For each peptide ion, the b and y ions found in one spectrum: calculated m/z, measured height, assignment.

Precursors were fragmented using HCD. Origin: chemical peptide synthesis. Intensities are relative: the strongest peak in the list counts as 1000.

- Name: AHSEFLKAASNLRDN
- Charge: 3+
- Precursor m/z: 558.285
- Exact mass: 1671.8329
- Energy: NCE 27
m/e	I(rel)	assignment
133.061	26	y(1)
209.103	882	b(2)
248.088	13	y(2)
296.135	77	b(3)
316.162	3	y(5)^2
359.678	13	y(6)^2
395.196	11	y(7)^2
404.189	45	y(3)
407.216	35	b(7)^2
425.178	36	b(4)
430.715	36	y(8)^2
442.735	164	b(8)^2
478.253	110	b(9)^2
494.762	105	y(9)^2
517.273	63	y(4)
521.769	22	b(10)^2
551.304	48	y(10)^2
572.246	112	b(5)
578.791	11	b(11)^2
624.838	73	y(11)^2
631.316	87	y(5)
685.330	194	b(6)
689.360	96	y(12)^2
713.383	7	b(13)^2
718.348	216	y(6)
732.876	1000	y(13)^2
770.897	7	b(14)^2
789.385	200	y(7)
801.405	19	y(14)^2
813.425	27	b(7)
860.422	235	y(8)
884.462	5	b(8)
988.517	30	y(9)
1248.670	3	y(11)

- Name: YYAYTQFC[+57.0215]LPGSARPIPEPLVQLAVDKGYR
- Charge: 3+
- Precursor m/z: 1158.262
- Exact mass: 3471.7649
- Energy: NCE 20
m/e	I(rel)	assignment
175.119	25	y(1)
327.134	112	b(2)
395.204	15	y(3)
398.171	200	b(3)
523.299	136	y(4)
561.234	57	b(4)
638.326	19	y(5)
662.282	49	b(5)
679.893	100	y(12)^2
737.394	21	y(6)
790.341	78	b(6)
792.941	126	y(14)^2
808.431	27	y(7)
839.888	17	b(14)^2
898.009	22	y(16)^2
921.515	22	y(8)
937.409	68	b(7)
944.956	48	b(16)^2
976.060	43	y(17)^2
993.483	13	b(17)^2
1011.578	37	y(18)^2
1049.574	214	y(9)
1055.094	26	y(19)^2
1058.004	35	b(18)^2
1083.605	44	y(20)^2
1097.440	54	b(8)
1106.530	14	b(19)^2
1132.131	1000	y(21)^2
1148.642	22	y(10)
1188.674	161	y(22)^2
1210.524	149	b(9)
1268.689	305	y(23)^2
1333.178	14	b(23)^2
1342.223	269	y(24)^2
1358.779	45	y(12)
1406.252	182	y(25)^2
1456.776	251	y(26)^2
1475.744	39	b(26)^2
1538.308	81	y(27)^2
1539.792	31	b(27)^2
1573.826	70	y(28)^2
1584.874	22	y(14)
1888.905	23	b(16)

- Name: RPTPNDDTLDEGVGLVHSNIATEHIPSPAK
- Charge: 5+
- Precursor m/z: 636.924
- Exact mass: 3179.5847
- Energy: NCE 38
m/e	I(rel)	assignment
147.113	380	y(1)
218.150	108	y(2)
254.161	456	b(2)
315.203	717	y(3)
355.209	487	b(3)
375.219	63	y(7)^2
402.235	154	y(4)
449.207	236	b(8)^2
499.287	1000	y(5)
534.286	39	y(15)^3
566.305	243	b(5)
590.988	59	y(17)^3
612.372	171	y(6)
681.331	296	b(6)
724.375	71	y(21)^3
749.430	116	y(7)
751.392	239	y(14)^2
796.358	683	b(7)
800.926	73	y(15)^2
878.473	94	y(8)
885.979	86	y(17)^2
897.406	454	b(8)
979.521	95	y(9)
1050.558	176	y(10)
1125.517	56	b(10)
1364.717	64	y(13)

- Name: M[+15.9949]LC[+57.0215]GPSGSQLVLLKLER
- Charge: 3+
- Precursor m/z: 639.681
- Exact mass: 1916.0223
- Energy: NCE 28
m/e	I(rel)	assignment
175.119	110	y(1)
261.127	287	b(2)
304.162	32	y(2)
329.716	10	y(5)^2
386.258	42	y(6)^2
417.246	109	y(3)
421.157	287	b(3)
435.792	38	y(7)^2
478.179	34	b(4)
492.334	21	y(8)^2
545.341	134	y(4)
556.364	9	y(9)^2
599.880	47	y(10)^2
658.425	148	y(5)
671.906	77	y(12)^2
720.433	487	y(13)^2
748.943	916	y(14)^2
771.509	242	y(6)
806.317	8	b(8)
828.959	1000	y(15)^2
870.577	153	y(7)
885.501	87	y(16)^2
934.376	48	b(9)
983.661	81	y(8)
1047.460	23	b(10)
1111.720	32	y(9)
1198.752	29	y(10)
1255.773	34	y(11)
1342.805	19	y(12)

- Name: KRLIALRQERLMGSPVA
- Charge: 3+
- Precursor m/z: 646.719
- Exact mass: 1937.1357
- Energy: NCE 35
m/e	I(rel)	assignment
189.123	133	y(2)
285.203	216	b(2)
286.176	434	y(3)
398.287	44	b(3)
426.301	381	b(7)^2
554.851	210	b(9)^2
632.902	64	b(10)^2
674.354	64	y(7)
695.493	99	b(6)
714.393	116	y(13)^2
754.964	60	b(12)^2
770.935	177	y(14)^2
783.475	160	b(13)^2
827.477	1000	y(15)^2
830.455	106	y(8)
1087.556	148	y(10)

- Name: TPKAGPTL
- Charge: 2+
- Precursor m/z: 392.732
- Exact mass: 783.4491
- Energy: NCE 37
m/e	I(rel)	assignment
132.102	819	y(1)
199.108	259	b(2)
228.134	95	b(5)^2
233.150	200	y(2)
276.661	124	b(6)^2
327.203	127	b(3)
330.202	177	y(3)
342.208	55	y(7)^2
387.224	71	y(4)
398.240	121	b(4)
455.261	1000	b(5)
458.261	33	y(5)
552.314	181	b(6)
586.356	244	y(6)
653.362	110	b(7)
683.409	118	y(7)

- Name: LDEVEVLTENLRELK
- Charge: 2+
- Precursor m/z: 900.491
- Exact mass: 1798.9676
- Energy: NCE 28
m/e	I(rel)	assignment
147.113	211	y(1)
229.118	303	b(2)
260.197	277	y(2)
358.161	730	b(3)
389.239	82	y(3)
457.229	352	b(4)
545.341	147	y(4)
586.272	506	b(5)
607.859	103	y(10)^2
658.425	84	y(5)
672.380	239	y(11)^2
685.340	478	b(6)
706.375	22	b(12)^2
721.914	339	y(12)^2
770.896	187	b(13)^2
772.468	316	y(6)
786.436	716	y(13)^2
798.424	180	b(7)
827.438	37	b(14)^2
843.949	204	y(14)^2
901.510	643	y(7)
1002.558	1000	y(8)
1028.515	40	b(9)
1115.642	970	y(9)
1142.558	16	b(10)
1214.710	485	y(10)
1255.642	40	b(11)
1343.753	424	y(11)
1411.743	58	b(12)
1442.821	59	y(12)
1540.785	124	b(13)
1653.869	91	b(14)

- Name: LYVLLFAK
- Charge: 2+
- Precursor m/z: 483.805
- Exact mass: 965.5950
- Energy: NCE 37
m/e	I(rel)	assignment
147.113	428	y(1)
218.150	679	y(2)
277.155	604	b(2)
365.218	1000	y(3)
376.223	355	b(3)
478.302	551	y(4)
489.307	61	b(4)
591.386	460	y(5)
690.455	656	y(6)
853.518	179	y(7)

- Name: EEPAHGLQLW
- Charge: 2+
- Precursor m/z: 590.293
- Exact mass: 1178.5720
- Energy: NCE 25
m/e	I(rel)	assignment
205.097	1000	y(1)
259.092	221	b(2)
318.181	632	y(2)
431.706	149	b(8)^2
446.240	34	y(3)
461.251	329	y(8)^2
488.248	139	b(9)^2
564.241	49	b(5)
621.263	16	b(6)
734.347	106	b(7)
753.404	22	y(6)
824.441	16	y(7)
862.405	601	b(8)
921.494	513	y(8)
975.489	763	b(9)